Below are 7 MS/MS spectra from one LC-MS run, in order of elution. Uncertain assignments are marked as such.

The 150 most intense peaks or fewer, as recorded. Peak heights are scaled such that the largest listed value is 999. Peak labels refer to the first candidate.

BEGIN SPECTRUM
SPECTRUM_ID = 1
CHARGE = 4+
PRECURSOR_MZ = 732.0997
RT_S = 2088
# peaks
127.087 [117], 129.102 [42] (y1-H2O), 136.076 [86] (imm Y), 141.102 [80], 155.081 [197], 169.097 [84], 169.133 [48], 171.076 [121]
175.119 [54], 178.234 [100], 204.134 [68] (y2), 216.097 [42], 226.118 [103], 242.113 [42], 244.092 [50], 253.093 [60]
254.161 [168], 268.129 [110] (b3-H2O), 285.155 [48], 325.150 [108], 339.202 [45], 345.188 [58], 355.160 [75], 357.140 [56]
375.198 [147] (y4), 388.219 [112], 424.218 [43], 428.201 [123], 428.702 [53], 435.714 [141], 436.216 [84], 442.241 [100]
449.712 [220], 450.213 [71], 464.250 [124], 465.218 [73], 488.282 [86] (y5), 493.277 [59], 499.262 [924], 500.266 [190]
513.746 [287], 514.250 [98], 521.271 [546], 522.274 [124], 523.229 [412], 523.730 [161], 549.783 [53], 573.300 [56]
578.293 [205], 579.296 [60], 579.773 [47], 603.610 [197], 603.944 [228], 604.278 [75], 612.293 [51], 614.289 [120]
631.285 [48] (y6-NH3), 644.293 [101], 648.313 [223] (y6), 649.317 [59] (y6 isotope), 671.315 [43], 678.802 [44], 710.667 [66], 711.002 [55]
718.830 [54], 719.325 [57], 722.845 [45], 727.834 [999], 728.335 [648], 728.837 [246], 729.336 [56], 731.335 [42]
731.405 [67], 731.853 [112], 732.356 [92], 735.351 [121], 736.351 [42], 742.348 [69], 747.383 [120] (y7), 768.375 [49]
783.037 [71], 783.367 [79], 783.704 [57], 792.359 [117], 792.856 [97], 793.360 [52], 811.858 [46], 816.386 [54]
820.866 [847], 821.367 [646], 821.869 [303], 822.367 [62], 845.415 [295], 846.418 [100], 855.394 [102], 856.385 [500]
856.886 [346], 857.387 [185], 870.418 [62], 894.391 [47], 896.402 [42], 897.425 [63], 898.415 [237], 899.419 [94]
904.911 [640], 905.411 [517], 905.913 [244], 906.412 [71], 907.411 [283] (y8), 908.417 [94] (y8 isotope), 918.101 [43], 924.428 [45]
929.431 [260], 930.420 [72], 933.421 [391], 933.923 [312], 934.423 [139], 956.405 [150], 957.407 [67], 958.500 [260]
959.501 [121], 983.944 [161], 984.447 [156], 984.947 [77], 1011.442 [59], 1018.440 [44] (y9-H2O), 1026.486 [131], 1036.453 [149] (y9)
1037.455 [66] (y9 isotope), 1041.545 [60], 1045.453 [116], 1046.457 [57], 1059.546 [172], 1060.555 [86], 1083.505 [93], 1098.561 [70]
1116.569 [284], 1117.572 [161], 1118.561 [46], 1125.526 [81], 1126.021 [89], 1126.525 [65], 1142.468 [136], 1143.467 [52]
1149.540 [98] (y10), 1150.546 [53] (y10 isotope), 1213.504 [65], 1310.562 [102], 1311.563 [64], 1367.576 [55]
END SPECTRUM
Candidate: IGDTWRRPHETGGYM[+15.9949]LEC[+57.0215]VC[+57.0215]LGNGK via the M+3 peak (confidence 0.40); IGDTW[+15.9949]RRPHETGGYMLEC[+57.0215]VC[+57.0215]LGNGK via the M+3 peak (confidence 0.25); IGDTWRRP[+15.9949]HETGGYMLEC[+57.0215]VC[+57.0215]LGNGK via the M+3 peak (confidence 0.25)
The fragments leave the site open.
Taxon: Homo sapiens | Measured neutral mass: 2924.370 Da (M+3 peak)

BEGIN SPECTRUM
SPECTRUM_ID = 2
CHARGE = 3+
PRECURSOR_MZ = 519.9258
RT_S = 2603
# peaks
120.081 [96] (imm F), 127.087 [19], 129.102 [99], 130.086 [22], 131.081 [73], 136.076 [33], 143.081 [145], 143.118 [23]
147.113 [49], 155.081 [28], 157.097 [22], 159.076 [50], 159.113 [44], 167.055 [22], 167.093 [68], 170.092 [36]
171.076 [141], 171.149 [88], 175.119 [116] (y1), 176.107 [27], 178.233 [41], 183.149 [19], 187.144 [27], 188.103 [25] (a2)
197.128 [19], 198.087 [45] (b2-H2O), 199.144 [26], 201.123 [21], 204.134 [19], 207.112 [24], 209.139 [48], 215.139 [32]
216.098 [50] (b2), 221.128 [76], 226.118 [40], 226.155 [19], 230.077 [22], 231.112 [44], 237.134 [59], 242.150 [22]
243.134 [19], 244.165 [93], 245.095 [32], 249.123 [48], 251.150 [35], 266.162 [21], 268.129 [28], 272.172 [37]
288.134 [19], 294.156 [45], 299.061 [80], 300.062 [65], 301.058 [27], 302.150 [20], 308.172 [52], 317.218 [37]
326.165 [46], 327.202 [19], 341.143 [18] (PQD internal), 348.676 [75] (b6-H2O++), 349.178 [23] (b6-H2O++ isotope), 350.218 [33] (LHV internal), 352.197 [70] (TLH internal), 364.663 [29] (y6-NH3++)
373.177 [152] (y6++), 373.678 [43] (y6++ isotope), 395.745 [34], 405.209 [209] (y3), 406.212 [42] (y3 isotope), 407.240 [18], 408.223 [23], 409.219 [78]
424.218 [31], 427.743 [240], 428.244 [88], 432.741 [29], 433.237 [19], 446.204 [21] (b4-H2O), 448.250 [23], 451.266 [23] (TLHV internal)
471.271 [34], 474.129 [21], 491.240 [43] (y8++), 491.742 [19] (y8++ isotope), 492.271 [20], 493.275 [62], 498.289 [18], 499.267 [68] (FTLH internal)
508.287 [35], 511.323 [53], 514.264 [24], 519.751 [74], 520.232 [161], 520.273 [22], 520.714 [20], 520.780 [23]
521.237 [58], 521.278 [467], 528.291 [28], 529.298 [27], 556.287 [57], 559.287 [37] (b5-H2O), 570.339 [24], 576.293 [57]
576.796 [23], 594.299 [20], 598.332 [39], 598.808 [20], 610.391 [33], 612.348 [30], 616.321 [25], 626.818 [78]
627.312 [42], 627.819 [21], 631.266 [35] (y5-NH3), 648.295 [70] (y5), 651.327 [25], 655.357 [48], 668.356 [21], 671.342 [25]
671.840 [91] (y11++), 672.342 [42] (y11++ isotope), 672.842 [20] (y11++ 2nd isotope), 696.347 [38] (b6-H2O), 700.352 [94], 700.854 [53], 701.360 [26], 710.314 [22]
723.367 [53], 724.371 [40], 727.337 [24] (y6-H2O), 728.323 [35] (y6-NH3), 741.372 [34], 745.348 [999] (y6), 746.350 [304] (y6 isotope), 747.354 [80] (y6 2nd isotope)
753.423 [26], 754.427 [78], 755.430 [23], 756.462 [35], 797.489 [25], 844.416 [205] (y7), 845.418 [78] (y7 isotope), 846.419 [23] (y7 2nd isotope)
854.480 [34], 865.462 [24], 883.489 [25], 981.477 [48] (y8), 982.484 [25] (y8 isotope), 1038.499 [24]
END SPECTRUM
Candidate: [+57.0215]-GTFTLHVPQDTER (confidence 0.65)
Measured neutral mass: 1556.756 Da

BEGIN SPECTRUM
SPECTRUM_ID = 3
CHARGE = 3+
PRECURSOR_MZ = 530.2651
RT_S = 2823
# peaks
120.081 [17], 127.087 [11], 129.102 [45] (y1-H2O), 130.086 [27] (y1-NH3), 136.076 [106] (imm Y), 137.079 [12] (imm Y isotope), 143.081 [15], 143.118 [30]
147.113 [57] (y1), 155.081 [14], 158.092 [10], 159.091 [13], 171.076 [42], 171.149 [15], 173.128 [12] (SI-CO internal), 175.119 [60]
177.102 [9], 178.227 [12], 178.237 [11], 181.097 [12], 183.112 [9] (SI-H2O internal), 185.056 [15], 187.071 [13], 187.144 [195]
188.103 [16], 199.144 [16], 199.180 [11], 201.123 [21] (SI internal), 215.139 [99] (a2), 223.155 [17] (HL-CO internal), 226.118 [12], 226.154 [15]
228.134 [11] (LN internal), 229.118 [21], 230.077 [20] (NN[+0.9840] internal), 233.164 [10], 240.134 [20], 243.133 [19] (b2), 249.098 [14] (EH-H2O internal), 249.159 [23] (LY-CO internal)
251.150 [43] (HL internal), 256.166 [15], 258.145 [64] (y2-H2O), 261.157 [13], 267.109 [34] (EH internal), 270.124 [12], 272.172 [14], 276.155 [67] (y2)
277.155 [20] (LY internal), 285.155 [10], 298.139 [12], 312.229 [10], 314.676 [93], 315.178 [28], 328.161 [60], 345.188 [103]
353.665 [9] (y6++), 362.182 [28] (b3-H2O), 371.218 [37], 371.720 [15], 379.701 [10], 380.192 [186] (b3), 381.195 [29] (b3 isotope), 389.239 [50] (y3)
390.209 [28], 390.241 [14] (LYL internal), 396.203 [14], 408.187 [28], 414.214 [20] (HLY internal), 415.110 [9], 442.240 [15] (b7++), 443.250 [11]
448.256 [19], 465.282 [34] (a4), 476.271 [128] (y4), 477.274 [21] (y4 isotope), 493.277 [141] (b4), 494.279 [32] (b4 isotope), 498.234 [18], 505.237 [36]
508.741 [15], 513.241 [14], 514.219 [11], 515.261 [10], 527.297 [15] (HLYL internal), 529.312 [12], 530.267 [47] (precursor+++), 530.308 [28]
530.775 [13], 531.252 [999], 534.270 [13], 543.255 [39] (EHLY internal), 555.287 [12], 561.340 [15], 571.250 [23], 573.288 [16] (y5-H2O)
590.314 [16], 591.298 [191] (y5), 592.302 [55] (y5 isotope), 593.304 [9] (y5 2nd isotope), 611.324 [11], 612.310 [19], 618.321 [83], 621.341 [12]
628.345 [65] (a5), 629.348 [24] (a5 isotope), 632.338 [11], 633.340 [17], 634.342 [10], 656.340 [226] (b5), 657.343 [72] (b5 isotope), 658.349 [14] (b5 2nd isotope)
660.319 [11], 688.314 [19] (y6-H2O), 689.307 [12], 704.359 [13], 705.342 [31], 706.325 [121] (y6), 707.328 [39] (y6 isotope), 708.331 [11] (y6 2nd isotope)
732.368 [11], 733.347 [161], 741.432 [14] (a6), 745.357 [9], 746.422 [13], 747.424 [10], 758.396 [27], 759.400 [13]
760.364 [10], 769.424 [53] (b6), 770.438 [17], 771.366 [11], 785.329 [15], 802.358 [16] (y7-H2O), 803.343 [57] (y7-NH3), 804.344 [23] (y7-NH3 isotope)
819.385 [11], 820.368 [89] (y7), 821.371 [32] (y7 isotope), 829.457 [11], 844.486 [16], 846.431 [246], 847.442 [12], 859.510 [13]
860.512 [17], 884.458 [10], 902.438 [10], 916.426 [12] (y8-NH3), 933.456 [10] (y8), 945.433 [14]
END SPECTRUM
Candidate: LEHLYLNN[+0.9840]N[+0.9840]SIEK (confidence 0.90); LEHLYLN[+0.9840]NN[+0.9840]SIEK (confidence 0.10)
The fragments leave the site open.
Modifications: deamidation on N8 and deamidation on N9 | Taxon: Homo sapiens | Measured neutral mass: 1587.773 Da

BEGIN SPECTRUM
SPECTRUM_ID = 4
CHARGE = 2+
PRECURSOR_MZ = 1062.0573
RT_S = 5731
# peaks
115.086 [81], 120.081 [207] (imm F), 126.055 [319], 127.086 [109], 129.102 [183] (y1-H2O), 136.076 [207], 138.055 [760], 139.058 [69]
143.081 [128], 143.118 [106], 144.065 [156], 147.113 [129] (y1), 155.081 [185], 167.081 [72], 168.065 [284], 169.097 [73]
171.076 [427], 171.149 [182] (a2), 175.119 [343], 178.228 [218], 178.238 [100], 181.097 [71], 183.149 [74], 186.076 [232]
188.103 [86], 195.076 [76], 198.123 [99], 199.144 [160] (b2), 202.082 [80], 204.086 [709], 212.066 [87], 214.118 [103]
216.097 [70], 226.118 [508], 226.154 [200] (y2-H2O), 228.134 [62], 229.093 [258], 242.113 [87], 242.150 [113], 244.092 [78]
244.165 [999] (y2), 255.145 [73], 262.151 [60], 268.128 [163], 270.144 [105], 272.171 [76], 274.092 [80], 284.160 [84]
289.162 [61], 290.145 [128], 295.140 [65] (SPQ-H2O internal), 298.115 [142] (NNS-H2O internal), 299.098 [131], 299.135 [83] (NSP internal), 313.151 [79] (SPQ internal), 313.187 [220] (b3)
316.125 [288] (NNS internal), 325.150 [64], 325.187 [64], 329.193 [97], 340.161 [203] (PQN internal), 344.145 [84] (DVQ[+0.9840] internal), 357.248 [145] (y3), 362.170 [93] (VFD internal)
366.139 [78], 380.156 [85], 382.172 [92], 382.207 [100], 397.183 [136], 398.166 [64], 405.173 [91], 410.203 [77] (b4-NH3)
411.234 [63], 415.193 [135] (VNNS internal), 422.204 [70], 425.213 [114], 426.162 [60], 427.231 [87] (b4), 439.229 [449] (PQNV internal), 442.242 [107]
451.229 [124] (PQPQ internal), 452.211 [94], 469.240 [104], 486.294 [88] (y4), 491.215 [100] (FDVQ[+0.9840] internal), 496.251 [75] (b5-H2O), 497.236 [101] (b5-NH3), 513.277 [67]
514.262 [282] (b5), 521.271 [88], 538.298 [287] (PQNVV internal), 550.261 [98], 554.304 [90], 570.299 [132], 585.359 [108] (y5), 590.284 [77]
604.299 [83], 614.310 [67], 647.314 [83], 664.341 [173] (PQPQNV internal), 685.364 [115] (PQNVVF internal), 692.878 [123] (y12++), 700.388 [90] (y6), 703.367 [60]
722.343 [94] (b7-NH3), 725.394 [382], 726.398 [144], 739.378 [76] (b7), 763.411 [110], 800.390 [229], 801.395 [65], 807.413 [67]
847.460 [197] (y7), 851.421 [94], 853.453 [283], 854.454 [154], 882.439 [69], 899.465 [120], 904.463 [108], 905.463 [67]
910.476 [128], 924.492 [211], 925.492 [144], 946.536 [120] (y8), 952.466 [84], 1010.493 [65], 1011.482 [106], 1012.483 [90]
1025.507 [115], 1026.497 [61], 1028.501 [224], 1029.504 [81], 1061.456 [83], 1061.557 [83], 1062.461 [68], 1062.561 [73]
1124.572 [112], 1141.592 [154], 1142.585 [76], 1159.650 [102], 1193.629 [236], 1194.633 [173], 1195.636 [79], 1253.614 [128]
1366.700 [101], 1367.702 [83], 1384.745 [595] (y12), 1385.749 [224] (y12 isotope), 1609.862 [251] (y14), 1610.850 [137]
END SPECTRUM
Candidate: VVNNSPQPQNVVFDVQ[+0.9840]IPK (confidence 0.99)
Modifications: deamidation on Q16 | Taxon: Homo sapiens | Measured neutral mass: 2122.100 Da

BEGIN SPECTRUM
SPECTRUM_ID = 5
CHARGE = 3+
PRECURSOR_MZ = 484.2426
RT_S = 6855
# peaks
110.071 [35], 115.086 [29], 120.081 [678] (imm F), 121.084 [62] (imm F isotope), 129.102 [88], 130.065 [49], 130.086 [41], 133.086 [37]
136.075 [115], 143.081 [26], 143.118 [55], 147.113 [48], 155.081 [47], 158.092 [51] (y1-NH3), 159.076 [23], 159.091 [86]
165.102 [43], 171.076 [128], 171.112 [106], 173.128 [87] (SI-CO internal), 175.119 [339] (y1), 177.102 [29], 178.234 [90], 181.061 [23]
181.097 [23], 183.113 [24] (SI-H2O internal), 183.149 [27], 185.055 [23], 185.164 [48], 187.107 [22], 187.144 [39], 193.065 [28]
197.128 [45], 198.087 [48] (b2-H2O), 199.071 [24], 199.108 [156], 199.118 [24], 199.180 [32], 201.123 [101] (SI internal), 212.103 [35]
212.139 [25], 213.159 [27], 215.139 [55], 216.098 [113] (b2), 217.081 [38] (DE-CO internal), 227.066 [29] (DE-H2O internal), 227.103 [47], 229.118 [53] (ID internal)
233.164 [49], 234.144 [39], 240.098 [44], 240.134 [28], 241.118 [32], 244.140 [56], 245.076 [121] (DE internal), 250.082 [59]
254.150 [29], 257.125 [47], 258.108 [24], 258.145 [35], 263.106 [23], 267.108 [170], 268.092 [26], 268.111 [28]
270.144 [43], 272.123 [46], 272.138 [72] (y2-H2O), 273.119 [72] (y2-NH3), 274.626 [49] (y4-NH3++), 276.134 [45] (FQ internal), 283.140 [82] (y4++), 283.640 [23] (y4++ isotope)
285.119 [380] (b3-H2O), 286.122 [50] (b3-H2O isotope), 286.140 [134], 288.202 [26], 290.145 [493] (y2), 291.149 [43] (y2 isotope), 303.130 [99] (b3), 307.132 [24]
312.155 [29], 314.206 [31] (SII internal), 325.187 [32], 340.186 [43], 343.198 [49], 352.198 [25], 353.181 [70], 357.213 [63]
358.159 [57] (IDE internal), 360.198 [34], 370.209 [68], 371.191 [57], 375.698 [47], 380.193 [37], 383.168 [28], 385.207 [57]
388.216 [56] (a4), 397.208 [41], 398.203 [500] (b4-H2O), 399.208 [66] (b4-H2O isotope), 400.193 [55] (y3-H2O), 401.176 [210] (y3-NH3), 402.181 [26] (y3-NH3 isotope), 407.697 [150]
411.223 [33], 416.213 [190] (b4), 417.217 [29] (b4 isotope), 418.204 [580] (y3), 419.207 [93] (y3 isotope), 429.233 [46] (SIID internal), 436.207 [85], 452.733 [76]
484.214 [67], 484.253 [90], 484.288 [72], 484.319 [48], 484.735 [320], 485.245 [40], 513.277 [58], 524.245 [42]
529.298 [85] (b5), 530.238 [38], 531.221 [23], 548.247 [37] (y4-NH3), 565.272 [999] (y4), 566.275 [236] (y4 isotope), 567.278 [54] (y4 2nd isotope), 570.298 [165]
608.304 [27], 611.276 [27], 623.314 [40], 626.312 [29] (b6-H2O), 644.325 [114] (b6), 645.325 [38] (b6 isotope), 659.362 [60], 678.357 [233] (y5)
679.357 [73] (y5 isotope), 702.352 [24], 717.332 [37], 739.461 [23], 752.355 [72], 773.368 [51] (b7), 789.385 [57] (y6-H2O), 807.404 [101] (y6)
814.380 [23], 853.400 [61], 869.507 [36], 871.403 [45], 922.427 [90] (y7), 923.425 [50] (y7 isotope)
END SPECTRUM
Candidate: [+57.0215]-ASSIIDELFQDR (confidence 0.75)
Measured neutral mass: 1449.706 Da

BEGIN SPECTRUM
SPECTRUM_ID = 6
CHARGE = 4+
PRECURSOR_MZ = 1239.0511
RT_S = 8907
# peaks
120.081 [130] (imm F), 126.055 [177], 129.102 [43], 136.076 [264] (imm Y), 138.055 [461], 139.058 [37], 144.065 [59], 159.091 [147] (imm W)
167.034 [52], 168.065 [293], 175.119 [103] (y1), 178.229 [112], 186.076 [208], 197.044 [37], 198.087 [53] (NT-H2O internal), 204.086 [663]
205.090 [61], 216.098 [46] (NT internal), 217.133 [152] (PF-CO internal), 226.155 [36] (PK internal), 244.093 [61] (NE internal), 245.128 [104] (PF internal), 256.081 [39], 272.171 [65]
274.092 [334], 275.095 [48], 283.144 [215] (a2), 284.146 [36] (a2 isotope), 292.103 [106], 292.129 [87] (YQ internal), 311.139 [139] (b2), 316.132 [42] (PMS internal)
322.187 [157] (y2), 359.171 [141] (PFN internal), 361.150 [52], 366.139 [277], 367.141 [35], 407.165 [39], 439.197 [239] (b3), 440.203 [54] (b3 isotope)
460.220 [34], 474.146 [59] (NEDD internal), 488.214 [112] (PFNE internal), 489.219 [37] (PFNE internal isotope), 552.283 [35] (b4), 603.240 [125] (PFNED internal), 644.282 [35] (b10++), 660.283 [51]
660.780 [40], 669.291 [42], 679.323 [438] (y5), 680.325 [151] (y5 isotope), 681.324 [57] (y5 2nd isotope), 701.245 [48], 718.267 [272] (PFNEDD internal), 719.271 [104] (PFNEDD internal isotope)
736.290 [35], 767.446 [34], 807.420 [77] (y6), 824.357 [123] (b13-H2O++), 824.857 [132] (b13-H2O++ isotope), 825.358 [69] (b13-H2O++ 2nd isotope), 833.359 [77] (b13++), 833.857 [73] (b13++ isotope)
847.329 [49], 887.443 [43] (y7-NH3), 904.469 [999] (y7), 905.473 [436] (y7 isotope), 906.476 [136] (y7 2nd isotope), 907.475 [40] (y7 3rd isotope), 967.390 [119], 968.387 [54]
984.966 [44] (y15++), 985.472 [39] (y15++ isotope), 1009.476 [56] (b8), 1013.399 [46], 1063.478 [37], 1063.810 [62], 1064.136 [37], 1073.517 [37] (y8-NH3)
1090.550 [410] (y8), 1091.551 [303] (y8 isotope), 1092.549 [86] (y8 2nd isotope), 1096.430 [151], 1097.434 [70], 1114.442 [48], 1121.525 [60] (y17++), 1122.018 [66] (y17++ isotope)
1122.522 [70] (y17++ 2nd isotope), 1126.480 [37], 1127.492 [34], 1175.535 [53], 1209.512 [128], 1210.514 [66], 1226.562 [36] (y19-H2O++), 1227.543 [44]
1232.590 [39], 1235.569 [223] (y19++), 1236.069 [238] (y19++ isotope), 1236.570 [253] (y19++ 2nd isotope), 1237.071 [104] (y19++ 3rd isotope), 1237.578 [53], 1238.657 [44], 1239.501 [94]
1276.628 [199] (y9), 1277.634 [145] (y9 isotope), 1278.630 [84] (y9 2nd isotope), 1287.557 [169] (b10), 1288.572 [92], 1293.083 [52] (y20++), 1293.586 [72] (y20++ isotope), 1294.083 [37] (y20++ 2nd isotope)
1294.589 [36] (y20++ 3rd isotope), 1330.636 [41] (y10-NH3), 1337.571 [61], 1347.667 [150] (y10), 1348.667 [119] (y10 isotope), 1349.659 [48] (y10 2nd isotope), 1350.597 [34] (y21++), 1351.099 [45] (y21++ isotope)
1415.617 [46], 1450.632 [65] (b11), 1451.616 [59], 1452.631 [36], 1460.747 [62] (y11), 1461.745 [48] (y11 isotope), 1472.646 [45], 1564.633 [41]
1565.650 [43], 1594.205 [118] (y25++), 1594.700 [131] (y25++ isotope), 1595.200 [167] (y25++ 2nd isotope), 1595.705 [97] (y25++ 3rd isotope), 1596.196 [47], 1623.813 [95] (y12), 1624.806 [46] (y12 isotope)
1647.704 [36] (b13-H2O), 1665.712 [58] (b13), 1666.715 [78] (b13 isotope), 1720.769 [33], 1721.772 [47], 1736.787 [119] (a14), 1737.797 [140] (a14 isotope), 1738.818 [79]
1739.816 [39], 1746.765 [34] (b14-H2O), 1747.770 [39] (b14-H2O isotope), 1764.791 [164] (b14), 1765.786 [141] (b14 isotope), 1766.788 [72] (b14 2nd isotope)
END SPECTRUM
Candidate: FYQIEGDRYDYNTVPFNEDDPMSWTEDYLAWWPKPMEFR via the M+2 peak (confidence 0.98)
Modifications: none | Taxon: Homo sapiens | Measured neutral mass: 4952.175 Da (M+2 peak)

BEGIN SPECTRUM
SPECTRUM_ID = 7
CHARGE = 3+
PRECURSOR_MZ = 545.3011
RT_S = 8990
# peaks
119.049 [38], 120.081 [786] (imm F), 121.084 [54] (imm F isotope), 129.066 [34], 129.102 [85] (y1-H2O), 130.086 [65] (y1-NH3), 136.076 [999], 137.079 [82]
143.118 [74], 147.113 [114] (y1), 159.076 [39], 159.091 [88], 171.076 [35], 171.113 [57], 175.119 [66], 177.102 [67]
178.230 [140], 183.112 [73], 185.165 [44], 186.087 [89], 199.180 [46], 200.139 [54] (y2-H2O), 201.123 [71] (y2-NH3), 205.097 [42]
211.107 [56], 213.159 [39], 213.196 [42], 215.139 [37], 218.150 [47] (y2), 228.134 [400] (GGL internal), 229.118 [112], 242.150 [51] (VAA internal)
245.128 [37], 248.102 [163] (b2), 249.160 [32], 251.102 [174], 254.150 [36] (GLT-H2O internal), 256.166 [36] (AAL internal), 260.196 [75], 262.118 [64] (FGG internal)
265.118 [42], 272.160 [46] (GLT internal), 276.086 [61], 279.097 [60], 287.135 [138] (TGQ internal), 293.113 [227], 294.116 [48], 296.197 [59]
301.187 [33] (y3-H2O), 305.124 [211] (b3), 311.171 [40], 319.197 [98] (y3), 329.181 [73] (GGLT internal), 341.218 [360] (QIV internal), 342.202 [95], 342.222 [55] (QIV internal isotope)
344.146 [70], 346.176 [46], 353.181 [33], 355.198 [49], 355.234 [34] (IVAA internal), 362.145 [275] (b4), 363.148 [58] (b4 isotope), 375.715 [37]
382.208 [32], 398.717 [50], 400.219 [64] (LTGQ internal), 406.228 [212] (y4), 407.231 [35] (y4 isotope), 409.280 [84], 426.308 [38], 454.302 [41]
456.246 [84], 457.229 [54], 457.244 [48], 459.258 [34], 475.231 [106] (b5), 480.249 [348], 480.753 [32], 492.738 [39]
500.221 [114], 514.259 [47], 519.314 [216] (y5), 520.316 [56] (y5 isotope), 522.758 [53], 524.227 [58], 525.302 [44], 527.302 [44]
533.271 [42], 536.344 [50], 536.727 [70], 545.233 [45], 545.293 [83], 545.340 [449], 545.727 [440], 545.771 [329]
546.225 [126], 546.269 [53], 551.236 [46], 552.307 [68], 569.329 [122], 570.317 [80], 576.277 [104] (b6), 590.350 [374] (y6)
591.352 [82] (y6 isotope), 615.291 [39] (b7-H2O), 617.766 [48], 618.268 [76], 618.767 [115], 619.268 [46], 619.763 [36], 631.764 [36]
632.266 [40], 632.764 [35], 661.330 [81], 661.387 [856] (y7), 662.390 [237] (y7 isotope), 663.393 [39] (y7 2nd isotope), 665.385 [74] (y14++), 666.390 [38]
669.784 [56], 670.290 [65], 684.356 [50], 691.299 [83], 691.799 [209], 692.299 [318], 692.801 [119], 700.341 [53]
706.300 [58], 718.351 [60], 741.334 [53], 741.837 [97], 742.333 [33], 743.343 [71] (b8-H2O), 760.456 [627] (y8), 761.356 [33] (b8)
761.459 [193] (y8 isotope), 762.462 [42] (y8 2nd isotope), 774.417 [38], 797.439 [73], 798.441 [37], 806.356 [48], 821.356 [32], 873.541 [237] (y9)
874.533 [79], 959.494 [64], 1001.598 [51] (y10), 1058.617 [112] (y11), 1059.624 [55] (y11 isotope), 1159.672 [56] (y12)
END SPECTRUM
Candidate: [+43.0058]-GFGGLTGQIVAALSTAK (confidence 0.85)
Modifications: carbamylation on the N-terminus | Taxon: Homo sapiens | Measured neutral mass: 1632.881 Da

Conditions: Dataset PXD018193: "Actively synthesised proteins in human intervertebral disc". This one is from Homo sapiens. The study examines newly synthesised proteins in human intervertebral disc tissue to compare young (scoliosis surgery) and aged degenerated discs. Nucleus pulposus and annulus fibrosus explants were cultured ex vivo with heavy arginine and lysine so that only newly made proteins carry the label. Experimental condition: material: annulus fibrosus; treatment: ex vivo explant culture with heavy arginine and lysine in hypoxia (1% oxygen); time: 7 days; medium: arginine- and lysine-free alpha-MEM with 10% dialysed FBS, Arg6 and Lys4. Digestion of the proteins employed trypsin. Instrument and fragmentation method: Orbitrap Fusion Lumos, HCD.